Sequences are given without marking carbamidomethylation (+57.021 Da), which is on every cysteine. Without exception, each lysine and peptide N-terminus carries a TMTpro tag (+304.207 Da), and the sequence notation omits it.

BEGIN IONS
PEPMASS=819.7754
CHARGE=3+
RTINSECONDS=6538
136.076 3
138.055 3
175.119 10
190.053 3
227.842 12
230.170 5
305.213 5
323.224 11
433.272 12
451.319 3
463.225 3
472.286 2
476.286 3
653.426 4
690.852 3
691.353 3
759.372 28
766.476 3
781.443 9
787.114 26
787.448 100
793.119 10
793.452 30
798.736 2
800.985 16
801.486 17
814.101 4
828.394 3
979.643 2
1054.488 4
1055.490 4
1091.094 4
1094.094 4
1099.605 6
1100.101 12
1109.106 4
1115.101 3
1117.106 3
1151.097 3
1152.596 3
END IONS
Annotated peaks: 175.12 y1; 463.23 y5; 759.37 y8; 979.64 b3; 653.43 b6²⁺; 766.48 b8²⁺; 828.39 y9-H3PO4; 1054.49 y11-H3PO4; 690.85 y14-H3PO4²⁺; 800.99 b9-H3PO4²⁺; 787.11 parent-H3PO4³⁺; 814.10 parent-NH3³⁺; 305.21 intact tag; 691.35 y14-H3PO4²⁺ isotope; 801.49 b9-H3PO4²⁺ isotope; 1055.49 y11-H3PO4 isotope
Candidates, best first:
1. KLEGIRPES[Phospho]PAQGSGSR	90%
Modified residues: phosphorylation on S9; Elemental formula: C89[13C]14H176N27[15N]4O35P; Explained intensity: 35%; Backbone bonds with an ion: 6 of 16; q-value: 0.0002; Observed mass: 2456.304 Da; Residues the ladder does not order: K1-E3, G4-R6, P7-E8, P10-Q12, G13-S16

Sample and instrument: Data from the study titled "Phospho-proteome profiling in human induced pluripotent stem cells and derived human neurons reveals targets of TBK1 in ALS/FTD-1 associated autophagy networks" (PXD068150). The sample was obtained from Homo sapiens. Recorded for this sample: method: TMTpro 18-plex, Orbitrap HCD MS2. Protein digestion was performed with trypsin. Spectra were acquired by HCD fragmentation.